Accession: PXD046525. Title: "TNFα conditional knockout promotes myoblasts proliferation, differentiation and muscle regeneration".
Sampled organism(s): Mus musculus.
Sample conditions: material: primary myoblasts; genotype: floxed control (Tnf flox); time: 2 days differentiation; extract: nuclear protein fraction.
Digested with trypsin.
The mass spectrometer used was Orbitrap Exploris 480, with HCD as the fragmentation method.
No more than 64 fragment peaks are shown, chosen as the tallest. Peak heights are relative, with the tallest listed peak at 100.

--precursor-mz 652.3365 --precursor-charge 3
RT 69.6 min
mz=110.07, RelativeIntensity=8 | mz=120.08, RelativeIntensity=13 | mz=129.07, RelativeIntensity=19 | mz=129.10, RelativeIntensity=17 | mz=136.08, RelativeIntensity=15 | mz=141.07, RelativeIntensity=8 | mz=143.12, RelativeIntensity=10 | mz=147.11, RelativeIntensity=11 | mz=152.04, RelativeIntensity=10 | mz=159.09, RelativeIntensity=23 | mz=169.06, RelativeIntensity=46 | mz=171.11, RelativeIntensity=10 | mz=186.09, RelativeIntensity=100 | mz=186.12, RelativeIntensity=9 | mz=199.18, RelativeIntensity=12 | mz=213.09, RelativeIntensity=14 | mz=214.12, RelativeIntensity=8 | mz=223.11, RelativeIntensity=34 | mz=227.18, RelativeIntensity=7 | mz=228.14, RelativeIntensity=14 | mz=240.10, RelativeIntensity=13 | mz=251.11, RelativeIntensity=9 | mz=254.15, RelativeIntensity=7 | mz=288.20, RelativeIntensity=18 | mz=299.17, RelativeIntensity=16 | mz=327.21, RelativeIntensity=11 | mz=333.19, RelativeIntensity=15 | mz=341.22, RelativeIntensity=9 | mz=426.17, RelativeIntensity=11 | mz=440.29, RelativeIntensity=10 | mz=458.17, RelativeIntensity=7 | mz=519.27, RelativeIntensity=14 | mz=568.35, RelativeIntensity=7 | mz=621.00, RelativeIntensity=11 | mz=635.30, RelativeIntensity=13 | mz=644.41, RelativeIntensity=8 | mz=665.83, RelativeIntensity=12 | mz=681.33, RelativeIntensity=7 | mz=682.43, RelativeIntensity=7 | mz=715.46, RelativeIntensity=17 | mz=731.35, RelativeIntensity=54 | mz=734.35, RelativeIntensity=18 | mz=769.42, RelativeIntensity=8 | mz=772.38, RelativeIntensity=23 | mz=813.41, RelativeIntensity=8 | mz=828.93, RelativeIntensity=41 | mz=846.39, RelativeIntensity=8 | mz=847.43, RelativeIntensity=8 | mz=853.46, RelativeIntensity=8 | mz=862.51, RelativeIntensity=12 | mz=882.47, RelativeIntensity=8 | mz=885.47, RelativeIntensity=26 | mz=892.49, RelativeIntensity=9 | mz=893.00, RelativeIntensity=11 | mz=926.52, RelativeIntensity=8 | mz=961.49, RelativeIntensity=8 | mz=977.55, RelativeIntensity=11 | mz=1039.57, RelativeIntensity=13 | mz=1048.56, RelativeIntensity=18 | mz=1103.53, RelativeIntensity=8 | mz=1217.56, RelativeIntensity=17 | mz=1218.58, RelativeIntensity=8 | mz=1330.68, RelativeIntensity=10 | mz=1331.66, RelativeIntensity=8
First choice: GQIINVLNKEDPDWWK - probable
Elemental formula: C90H135N23O26
Calculated monoisotopic mass: 1953.9949 Da
Error: -3.7 ppm
Bond coverage: 11 of 15
Species: Mus musculus
Order not shown by the fragments: G1-Q2, N5-V6, K9-E10, P12-D13
Peak assignments:
ion	m/z
y_1	147.11
y_2	333.19
y_3	519.27
y_5	731.35
y_6	846.39
y_8	1103.53
y_9	1217.56
y_10²⁺	665.83
y_12²⁺	772.38
y_13²⁺	828.93
y_14²⁺	885.47
b_2	186.09
b_3	299.17
y_1-H2O	129.10
b_2-NH3	169.06
internal-NV-CO	186.12
internal-II-CO	199.18
internal-DP	213.09
internal-NV	214.12
internal-II	227.18
internal-IN	228.14
internal-INV	327.21
internal-IIN	341.22
internal-IINV	440.29
imm W	159.09